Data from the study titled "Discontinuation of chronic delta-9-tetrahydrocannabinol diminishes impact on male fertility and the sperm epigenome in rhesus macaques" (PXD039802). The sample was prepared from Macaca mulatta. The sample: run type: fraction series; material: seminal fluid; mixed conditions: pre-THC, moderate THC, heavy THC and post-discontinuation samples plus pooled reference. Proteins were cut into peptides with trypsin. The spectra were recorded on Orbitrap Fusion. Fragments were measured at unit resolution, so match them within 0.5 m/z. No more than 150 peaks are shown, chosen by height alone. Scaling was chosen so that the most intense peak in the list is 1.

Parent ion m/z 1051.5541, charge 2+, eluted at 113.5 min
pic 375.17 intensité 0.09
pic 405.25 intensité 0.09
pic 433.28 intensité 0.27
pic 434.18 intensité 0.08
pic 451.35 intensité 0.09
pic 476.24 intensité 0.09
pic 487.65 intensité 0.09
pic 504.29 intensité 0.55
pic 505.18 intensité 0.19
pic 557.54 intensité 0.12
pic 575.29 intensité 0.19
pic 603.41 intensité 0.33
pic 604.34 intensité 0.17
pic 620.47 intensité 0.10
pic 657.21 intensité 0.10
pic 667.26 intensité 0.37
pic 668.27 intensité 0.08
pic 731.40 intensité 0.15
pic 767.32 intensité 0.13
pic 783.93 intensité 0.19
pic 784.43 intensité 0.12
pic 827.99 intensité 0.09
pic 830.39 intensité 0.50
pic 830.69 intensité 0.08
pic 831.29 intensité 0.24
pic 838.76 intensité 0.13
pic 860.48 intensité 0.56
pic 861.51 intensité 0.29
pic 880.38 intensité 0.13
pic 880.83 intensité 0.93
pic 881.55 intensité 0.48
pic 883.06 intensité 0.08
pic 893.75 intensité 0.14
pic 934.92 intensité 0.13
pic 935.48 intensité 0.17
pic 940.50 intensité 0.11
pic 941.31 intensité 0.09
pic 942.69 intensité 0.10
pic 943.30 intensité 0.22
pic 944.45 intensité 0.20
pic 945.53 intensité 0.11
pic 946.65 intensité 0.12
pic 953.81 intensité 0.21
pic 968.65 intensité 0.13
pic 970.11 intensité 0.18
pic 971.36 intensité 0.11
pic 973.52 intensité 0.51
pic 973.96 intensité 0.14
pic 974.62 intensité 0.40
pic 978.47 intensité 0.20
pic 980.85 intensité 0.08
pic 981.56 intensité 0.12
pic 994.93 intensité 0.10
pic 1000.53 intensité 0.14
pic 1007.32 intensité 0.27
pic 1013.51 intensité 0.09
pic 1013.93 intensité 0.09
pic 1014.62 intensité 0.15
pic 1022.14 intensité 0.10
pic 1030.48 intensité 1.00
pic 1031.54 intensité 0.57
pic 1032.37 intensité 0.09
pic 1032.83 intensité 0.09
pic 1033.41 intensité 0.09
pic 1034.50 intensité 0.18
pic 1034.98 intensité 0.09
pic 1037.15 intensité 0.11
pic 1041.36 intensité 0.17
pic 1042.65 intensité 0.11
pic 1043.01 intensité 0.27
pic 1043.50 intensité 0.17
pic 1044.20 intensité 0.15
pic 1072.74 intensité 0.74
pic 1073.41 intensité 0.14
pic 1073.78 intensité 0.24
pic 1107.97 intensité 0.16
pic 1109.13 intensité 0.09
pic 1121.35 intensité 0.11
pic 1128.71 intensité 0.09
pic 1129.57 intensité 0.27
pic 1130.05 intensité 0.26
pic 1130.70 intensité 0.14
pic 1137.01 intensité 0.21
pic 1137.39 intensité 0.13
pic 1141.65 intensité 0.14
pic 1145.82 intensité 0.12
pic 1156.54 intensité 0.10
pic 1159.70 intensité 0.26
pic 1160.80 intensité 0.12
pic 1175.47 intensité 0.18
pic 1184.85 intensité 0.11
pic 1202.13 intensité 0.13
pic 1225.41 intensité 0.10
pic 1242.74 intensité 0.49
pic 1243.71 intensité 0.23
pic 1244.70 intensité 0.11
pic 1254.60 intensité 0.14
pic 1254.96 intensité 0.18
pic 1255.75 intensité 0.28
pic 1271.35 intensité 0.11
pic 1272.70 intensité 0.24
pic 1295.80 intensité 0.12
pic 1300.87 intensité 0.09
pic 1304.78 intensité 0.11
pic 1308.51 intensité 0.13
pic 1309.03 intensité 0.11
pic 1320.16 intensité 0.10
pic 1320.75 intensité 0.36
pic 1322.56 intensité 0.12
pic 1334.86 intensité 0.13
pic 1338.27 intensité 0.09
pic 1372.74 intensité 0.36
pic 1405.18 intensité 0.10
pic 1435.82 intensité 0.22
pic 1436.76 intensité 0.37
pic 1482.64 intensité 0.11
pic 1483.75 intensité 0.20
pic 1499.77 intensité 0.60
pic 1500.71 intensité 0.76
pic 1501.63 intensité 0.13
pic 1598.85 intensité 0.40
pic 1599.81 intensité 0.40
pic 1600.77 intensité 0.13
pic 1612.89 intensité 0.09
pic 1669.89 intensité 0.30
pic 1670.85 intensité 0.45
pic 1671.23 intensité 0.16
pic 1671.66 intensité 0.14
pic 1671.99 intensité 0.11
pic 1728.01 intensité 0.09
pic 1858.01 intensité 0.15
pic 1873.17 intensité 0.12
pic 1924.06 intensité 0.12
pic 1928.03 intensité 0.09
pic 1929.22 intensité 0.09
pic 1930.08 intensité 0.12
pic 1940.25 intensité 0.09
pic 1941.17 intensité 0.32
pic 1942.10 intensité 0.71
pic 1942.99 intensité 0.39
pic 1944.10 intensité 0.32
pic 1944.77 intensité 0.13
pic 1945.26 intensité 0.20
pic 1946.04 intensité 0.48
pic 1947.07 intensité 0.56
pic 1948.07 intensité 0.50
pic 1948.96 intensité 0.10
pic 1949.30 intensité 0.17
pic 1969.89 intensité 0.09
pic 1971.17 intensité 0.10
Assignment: [TMTpro]-QAVQELVSLYYEEAR - 0.99
Modifications: a TMTpro tag on the N-terminus
Molecular formula: C88[13C]7H149N21[15N]2O30
Theoretical neutral mass: 2101.1016 Da
Explained intensity: 35%
Cleavages seen: 12 of 14
Order not shown by the fragments: Y11-E12, E13-A14
Peak assignments:
375.17  y3 +EAR
667.26  y5 +YE
830.39  y6 +Y
1030.48  y8 +SL
1129.57  y9 +V
1242.74  y10 +L
1499.77  y12 +QE
1598.85  y13 +V
1669.89  y14 +A
433.28  b1 +[TMTpro]-Q
603.41  b3 +AV
731.40  b4 +Q
860.48  b5 +E
973.52  b6 +L
1072.74  b7 +V
1159.70  b8 +S
1272.70  b9 +L
1435.82  b10 +Y
1728.01  b12 +YE
1928.03  b14 +EA
1013.51  y8-NH3
1141.65  b8-H2O
1255.75  b9-NH3
405.25  a1
476.24  a2
575.29  a3
504.29  y4 or b2
1042.65  prec-H2O++
434.18  b1 M+1
604.34  b3 M+1
668.27  y5 M+1
861.51  b5 M+1
1031.54  y8 M+1
1160.80  b8 M+1
1243.71  y10 M+1
1599.81  y13 M+1
1929.22  b14 M+1